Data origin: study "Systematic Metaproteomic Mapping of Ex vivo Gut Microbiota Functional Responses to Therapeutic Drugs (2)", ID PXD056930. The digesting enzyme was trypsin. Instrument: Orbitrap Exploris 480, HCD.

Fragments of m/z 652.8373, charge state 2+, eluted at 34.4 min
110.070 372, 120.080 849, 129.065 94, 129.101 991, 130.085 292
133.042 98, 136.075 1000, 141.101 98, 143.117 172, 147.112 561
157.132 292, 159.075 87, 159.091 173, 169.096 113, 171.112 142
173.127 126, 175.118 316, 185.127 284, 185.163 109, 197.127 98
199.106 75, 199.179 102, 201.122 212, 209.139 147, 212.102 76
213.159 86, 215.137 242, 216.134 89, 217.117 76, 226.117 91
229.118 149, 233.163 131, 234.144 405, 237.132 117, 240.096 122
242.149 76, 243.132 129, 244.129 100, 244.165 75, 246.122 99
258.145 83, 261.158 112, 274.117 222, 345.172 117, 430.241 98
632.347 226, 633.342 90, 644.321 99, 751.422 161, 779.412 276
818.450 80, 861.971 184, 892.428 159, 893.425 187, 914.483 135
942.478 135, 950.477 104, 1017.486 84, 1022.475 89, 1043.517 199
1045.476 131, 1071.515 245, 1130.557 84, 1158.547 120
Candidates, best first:
* RTFLNFYESK (almost certain, 99%)
Modified residues: none; Chemical formula: C61H89N15O17; Share of listed intensity explained: 49%; Cleavages seen: 5 of 9; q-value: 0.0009; Neutral mass: 1303.660 Da; Residues the ladder does not order: R1-N5
Matched peaks: 120.08 -> imm(F); 129.10 -> y1-H2O+; 130.09 -> y1-NH3+; 136.08 -> imm(Y); 147.11 -> y1+; 216.13 -> y2-H2O+; 217.12 -> y2-NH3+; 234.14 -> y2+; 345.17 -> y3-H2O+; 632.35 -> b5+; 644.32 -> precursor-NH3++; 751.42 -> a6+; 779.41 -> b6+; 914.48 -> a7+; 942.48 -> b7+; 1043.52 -> a8+; 1071.52 -> b8+; 1130.56 -> y9-H2O+; 1158.55 -> b9+